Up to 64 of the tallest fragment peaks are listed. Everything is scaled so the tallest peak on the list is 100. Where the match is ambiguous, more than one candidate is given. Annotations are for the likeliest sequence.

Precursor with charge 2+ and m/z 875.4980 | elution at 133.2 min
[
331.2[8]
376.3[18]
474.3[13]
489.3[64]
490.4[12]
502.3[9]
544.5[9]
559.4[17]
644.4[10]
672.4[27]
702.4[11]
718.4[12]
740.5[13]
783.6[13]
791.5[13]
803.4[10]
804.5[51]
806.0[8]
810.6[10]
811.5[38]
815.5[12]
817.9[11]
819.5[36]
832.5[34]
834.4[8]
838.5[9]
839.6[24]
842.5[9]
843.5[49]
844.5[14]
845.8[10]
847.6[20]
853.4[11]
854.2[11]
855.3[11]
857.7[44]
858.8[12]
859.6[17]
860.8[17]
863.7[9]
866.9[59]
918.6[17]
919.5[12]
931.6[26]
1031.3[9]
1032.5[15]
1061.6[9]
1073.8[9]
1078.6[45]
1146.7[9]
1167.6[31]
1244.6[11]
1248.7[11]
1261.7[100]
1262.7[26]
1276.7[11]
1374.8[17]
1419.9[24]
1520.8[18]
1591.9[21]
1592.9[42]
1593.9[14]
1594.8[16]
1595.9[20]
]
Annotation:
- 1261.7: b10
- 489.3: y2
- 866.9: precursor-H2O 2+
- 1078.6: y7
- 819.5: b6
- 832.5: y5
- 672.4: b5
- 931.6: y6
- 1262.7: b10 iso1
- 1419.9: y11
- 376.3: y1
- 1374.8: b11
- 559.4: b4
- 918.6: b7
- 1032.5: b8
- 474.3: a3
- 791.5: a6
- 718.4: y4
- 919.5: b7 iso1
- 490.4: y2 iso1
- 815.5: y5-NH3
- 1248.7: y9
- 1244.6: b10-NH3
- 644.4: a5
- 1061.6: y7-NH3
- 1146.7: b9
- 502.3: b3
- 331.2: b1
Best candidate: (+229.16)-TGNGLFVNNDLK(+229.16), probability 0.99
Modified residues: a TMT 6/10/11-plex tag on the N-terminus and a TMT 6/10/11-plex tag on K12
Calculated monoisotopic mass: 1748.9827 Da
Mass error: -0.7 ppm
Explained intensity: 51%
Backbone bonds with an ion: 10 of 11
Neutral mass: 1748.981 Da
Peptide ends: one end was not made by the enzyme
Residues whose order the peaks leave open: G2-N3

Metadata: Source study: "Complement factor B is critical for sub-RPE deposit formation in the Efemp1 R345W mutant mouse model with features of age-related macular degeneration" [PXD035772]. The sample material stems from Mus musculus. Digestion of the proteins employed trypsin. Note that the data were acquired on Orbitrap Fusion Lumos with CID fragmentation. Low-resolution MS/MS; allow 0.5 m/z on fragment masses.